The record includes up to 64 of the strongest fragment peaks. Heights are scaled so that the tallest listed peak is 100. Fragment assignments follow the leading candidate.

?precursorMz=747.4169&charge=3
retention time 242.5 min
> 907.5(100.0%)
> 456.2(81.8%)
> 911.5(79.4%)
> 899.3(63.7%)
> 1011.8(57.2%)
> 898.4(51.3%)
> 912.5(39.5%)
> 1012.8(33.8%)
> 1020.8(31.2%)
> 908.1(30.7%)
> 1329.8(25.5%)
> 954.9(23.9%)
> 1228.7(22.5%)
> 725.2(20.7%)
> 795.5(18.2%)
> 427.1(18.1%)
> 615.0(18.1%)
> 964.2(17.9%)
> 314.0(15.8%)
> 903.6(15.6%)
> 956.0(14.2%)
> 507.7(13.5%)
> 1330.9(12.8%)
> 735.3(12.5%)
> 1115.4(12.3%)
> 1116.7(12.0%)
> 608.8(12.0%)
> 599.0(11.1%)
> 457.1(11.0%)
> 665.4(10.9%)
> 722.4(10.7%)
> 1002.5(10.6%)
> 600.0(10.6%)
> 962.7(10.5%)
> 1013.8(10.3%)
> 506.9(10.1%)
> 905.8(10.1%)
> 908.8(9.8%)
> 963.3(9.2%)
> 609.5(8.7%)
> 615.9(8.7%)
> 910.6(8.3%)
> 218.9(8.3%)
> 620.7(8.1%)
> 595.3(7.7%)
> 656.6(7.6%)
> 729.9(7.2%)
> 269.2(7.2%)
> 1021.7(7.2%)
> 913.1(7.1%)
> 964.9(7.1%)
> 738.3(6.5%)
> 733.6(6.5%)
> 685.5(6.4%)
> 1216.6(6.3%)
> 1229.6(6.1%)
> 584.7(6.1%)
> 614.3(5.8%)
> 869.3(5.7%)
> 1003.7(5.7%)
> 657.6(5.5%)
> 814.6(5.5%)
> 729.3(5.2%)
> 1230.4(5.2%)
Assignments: b3 314.0, b4 427.1, y9(2+) 456.2, y10(2+) 506.9, b6 595.3, y6 614.3, b11(2+) 615.0, b12(2+) 665.4, y7 685.5, b17(2+) 905.8, y17(2+) 907.5, y9 911.5, y9+i 912.5, b18(2+) 962.7, y18(2+) 964.2, b9 1002.5, b9+i 1003.7, b19(2+) or y19-H2O(2+) 1011.8, y19(2+) 1020.8, b10 1115.4, b11 1228.7, b11+i 1229.6, b12 1329.8, b12+i 1330.9
Candidate: AEILPAYEDILTPEALALVAK, firm, 99%
Mods: none | Calculated monoisotopic mass: 2239.2352 Da | Backbone bonds with an ion: 12 of 20 | Neutral mass: 2239.229 Da

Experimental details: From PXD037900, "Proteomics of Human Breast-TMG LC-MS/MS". Sample details: organism: Homo sapiens; material: decellularized breast tissue extracellular matrix; method: nanoLC-MS/MS, LTQ-Orbitrap Elite. Cleaved with trypsin. The fragments were produced by CID. MS2 resolution: low (0.5 m/z tolerance).